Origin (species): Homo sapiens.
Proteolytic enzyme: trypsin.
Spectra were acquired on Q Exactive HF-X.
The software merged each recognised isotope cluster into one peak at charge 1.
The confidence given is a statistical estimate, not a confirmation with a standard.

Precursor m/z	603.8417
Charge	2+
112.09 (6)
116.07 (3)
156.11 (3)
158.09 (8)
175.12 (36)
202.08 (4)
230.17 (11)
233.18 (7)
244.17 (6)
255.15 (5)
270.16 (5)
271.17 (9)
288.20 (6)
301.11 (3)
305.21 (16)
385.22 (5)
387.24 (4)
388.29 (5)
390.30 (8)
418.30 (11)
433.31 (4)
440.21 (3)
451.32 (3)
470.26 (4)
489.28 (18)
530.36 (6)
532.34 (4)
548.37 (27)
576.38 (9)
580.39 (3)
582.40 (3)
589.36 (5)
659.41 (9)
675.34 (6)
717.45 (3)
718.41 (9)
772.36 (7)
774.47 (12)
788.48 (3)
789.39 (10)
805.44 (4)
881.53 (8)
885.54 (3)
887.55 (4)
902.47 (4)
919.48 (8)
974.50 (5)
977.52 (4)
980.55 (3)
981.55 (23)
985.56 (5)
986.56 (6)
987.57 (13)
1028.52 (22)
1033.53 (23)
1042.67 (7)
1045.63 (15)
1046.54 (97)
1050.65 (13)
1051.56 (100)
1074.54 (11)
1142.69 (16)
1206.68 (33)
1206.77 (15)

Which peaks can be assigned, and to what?
175.12 y1 | 288.20 y2 | 489.28 y4 | 675.34 y6 | 789.39 y7 | 418.30 b1 | 532.34 b2 | 589.36 b3 | 718.41 b4 | 805.44 b5 | 919.48 b6 | 158.09 y1-NH3 | 385.22 y3-NH3 | 772.36 y7-NH3 | 390.30 a1 | 1206.68 parent | 301.11 NGE internal | 112.09 immonium R-NH3 | 305.21 cleaved tag

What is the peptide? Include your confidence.
(+304.21)-LNGESNLR (confidence 0.99)

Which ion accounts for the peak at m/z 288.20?
That's y2 at m/z 288.20, in other words the last 2 residues (LR), charge 1+.